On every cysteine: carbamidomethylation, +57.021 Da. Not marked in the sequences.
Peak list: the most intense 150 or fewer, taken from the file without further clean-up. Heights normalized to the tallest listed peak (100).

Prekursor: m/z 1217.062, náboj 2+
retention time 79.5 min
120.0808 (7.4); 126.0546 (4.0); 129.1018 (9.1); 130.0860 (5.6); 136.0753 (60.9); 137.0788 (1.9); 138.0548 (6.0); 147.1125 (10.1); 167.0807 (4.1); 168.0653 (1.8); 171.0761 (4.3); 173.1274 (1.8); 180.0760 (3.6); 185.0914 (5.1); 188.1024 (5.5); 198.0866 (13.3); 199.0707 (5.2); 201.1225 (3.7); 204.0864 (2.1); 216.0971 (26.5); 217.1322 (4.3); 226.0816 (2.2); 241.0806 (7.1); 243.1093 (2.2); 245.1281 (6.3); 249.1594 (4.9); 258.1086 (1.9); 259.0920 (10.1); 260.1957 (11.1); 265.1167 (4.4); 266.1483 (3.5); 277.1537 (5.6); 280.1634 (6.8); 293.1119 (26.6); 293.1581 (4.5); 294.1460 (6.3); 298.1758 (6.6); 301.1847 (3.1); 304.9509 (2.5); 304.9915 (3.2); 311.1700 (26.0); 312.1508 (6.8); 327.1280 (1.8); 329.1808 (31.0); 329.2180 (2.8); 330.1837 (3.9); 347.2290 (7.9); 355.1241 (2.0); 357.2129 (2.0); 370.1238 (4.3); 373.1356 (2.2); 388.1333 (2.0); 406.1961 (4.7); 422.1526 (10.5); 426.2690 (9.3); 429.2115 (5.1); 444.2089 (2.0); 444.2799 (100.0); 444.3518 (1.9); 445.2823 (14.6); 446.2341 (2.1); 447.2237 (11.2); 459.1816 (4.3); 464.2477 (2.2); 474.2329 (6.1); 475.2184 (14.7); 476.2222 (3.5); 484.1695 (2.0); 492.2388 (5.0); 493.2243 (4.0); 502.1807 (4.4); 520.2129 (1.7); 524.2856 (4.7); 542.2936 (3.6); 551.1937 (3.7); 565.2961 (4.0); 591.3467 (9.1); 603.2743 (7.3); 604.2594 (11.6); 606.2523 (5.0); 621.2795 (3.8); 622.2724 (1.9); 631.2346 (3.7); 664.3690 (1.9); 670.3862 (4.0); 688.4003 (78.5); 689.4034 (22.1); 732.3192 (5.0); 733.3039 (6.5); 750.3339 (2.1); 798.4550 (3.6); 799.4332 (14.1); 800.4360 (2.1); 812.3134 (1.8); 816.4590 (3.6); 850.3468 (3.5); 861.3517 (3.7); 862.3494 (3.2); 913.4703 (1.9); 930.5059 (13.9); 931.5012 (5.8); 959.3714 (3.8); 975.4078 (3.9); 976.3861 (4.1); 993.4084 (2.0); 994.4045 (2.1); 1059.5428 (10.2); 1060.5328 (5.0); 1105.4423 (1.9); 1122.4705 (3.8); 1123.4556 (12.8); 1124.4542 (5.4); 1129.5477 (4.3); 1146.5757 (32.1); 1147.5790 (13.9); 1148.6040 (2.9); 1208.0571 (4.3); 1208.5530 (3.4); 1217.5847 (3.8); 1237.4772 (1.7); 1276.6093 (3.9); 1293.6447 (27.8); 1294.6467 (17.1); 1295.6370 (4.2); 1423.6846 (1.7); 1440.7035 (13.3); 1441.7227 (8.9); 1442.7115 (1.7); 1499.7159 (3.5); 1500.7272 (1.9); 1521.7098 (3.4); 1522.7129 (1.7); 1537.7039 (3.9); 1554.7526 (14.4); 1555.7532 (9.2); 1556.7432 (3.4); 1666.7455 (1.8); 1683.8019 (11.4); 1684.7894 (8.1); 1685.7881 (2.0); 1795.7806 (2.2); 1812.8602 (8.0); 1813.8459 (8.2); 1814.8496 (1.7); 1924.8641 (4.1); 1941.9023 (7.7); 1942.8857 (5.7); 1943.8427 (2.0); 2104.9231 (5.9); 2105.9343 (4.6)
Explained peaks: 147.11 [y1+] | 260.20 [y2+] | 347.23 [y3+] | 444.28 [y4+] | 591.35 [y5+] | 688.40 [y6+] | 816.46 [y7+] | 930.51 [y8+] | 1059.54 [y9+] | 1146.58 [y10+] | 1293.64 [y11+] | 1440.70 [y12+] | 1554.75 [y13+] | 1683.80 [y14+] | 2104.92 [y17+] | 216.10 [b2+] | 329.18 [b3+] | 492.24 [b4+] | 621.28 [b5+] | 750.33 [b6+] | 993.41 [b8+] | 129.10 [y1-H2O+] | 130.09 [y1-NH3+] | 329.22 [y3-H2O+] | 426.27 [y4-H2O+] | 670.39 [y6-H2O+] | 798.46 [y7-H2O+] | 799.43 [y7-NH3+] | 913.47 [y8-NH3+] | 1129.55 [y10-NH3+] | 1276.61 [y11-NH3+] | 1423.68 [y12-NH3+] | 1924.86 [y16-NH3+] | 198.09 [b2-H2O+] | 199.07 [b2-NH3+] | 311.17 [b3-H2O+] | 312.15 [b3-NH3+] | 474.23 [b4-H2O+] | 475.22 [b4-NH3+] | 603.27 [b5-H2O+] | 604.26 [b5-NH3+] | 732.32 [b6-H2O+] | 733.30 [b6-NH3+] | 861.35 [b7-H2O+] | 975.41 [b8-H2O+] | 976.39 [b8-NH3+] | 1122.47 [b9-H2O+] | 1123.46 [b9-NH3+] | 188.10 [a2+] | 301.18 [a3+] | 464.25 [a4+] | 1208.06 [parent-H2O++] | 167.08 [internal PS-H2O] | 173.13 [internal SL-CO] | 185.09 [internal PS] | 201.12 [internal SL] | 217.13 [internal PF-CO] | 241.08 [internal EE-H2O] | 243.11 [internal NQ] | 245.13 [internal PF] | 249.16 [internal LY-CO] | 259.09 [internal EE] | 265.12 [internal YE-CO] | 277.15 [internal LY] | 280.16 [internal PSL-H2O] | 293.11 [internal YE] | 298.18 [internal PSL] | 355.12 [internal EEN-H2O] | 370.12 [internal EEE-H2O] | 373.14 [internal EEN] | 388.13 [internal EEE] | 406.20 [internal LYE] | 422.15 [internal YEE] | 429.21 [internal PFPS] | 459.18 [internal SENQ] | 493.22 [internal SLYE] | 542.29 [internal PFPSL] | 551.19 [internal YEEE] | 120.08 [immonium F] | 136.08 [immonium Y] | 137.08 [immonium Y isotope] | 330.18 [b3+ isotope] | 445.28 [y4+ isotope] | 476.22 [b4-NH3+ isotope] | 689.40 [y6+ isotope] | 800.44 [y7-NH3+ isotope] | 862.35 [b7-H2O+ isotope] | 931.50 [y8+ isotope] | 994.40 [b8+ isotope] | 1124.45 [b9-NH3+ isotope] | 1147.58 [y10+ isotope] | 1208.55 [parent-H2O++ isotope] | 1294.65 [y11+ isotope] | 1555.75 [y13+ isotope] | 1556.74 [y13+ 2nd isotope] | 2105.93 [y17+ isotope]
ID: QSLYEEENFFSENQPFPSLK (99%)
Elemental formula: C111H157N25O37
Theoretical neutral mass: 2432.1172 Da
Bond coverage: 18 of 19
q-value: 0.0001
Protein match: Glycerophosphocholine phosphodiesterase GPCPD1 (Gpcpd1, Q8C0L9)
Location: 426-445
Stretches of unproven order: Q1-S2

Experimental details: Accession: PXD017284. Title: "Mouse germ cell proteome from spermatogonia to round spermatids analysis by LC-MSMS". Species: Mus musculus. Sample details: material: male germ cells; fraction: fraction 2. Digest: trypsin. Instrument = Q Exactive HF; fragmentation = HCD.